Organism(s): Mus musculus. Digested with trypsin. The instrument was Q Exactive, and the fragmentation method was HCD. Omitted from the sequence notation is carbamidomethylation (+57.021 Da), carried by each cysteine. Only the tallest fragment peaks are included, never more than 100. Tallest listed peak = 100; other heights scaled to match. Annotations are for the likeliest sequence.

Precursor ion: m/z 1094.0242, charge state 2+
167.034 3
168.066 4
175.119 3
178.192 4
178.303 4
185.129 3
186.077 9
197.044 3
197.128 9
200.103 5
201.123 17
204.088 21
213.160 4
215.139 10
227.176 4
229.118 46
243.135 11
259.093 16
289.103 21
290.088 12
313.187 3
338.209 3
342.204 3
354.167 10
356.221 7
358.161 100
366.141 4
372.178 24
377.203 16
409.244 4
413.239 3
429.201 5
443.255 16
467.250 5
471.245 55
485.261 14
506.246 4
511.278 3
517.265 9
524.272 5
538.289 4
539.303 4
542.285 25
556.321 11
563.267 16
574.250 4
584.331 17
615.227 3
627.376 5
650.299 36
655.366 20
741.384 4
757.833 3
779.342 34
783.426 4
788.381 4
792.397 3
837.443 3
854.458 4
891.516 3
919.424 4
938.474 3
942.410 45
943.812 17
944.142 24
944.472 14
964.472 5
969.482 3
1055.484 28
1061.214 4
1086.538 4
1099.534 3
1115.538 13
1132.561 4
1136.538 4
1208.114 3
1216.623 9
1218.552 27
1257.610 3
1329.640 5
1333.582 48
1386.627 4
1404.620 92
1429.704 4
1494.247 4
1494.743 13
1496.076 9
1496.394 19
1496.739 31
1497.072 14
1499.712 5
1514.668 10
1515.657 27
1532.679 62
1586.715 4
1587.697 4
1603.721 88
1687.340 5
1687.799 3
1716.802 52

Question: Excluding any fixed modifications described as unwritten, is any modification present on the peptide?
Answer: Negative.

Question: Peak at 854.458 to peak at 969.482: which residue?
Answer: A difference of 115.024 is observed; it matches aspartate (D), residue mass 115.027.

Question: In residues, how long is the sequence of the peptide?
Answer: Number of residues: 19.

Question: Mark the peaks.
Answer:
y_3 377.203
y_4 506.246
y_5 563.267
y_6 650.299
y_7 779.342
y_8 942.410
y_9 1055.484
y_10 1218.552
y_11 1333.582
y_12 1404.620
y_13 1532.679
y_14 1603.721
y_15 1716.802
b_2 229.118
b_3 358.161
b_4 471.245
b_5 584.331
b_6 655.366
b_7 783.426
b_8 854.458
b_9 969.482
b_10 1132.561
y_13-H2O 1514.668
y_13-NH3 1515.657
y_13-H2O++ 757.833
b_8-NH3 837.443
b_10-NH3 1115.538
a_2 201.123
a_6 627.376
int. LA 185.129
int. AQ 200.103
int. EI-CO 215.139
int. IL 227.176
int. EI 243.135
int. EE 259.093
int. LAQ 313.187
int. EIL-H2O 338.209
int. EEI-H2O 354.167
int. EIL 356.221
int. EEI 372.178
int. EEIL 485.261

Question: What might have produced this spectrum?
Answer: VEEILAQADYLYESGETEK (99%)

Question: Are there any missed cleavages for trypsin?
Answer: No site was missed.

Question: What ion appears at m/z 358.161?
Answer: The ion at m/z 358.161 is b_3, corresponding to the first 3 residues (VEE), charge 1+.

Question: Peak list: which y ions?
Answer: y3, y4, y5, y6, y7, y8, y9, y10, y11, y12, y13, y14 and y15.

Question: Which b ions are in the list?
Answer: b2, b3, b4, b5, b6, b7, b8, b9 and b10.